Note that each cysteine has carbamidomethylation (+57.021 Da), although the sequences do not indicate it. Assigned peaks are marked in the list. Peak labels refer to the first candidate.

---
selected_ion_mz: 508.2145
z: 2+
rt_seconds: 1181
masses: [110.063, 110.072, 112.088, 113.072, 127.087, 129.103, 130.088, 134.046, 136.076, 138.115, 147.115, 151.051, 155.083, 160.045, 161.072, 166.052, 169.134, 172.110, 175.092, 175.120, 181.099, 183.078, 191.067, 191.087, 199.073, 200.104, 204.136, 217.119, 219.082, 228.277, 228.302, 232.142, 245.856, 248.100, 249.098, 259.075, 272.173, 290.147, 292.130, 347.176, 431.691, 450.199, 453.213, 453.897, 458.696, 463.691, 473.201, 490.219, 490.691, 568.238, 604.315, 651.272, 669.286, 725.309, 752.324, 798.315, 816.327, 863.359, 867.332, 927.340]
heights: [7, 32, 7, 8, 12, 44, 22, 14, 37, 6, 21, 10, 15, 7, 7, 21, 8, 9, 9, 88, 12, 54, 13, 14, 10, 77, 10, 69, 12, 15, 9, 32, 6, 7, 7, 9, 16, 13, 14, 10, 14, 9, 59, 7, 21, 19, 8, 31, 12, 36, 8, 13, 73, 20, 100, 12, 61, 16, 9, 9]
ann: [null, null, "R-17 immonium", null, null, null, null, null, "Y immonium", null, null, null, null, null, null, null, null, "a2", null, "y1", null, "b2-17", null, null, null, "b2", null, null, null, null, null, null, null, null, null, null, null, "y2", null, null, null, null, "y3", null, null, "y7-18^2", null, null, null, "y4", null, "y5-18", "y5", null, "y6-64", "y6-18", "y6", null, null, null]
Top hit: AQM(ox)TDYDR
Conf.: 0.99
Molecular formula: C40H62N12O17S; Theoretical neutral mass: 1014.4077 Da; Intensity explained: 49%; Measured neutral mass: 1014.414 Da; Order taken from the database: A1-Q2

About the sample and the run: Organism of origin: Bombyx mori. Sample conditions: material: whole animal; time: egg, freshly laid (white); stage: egg. Proteolysis: trypsin. For these measurements the instrument was Orbitrap Exploris 480 and fragmentation was done by HCD.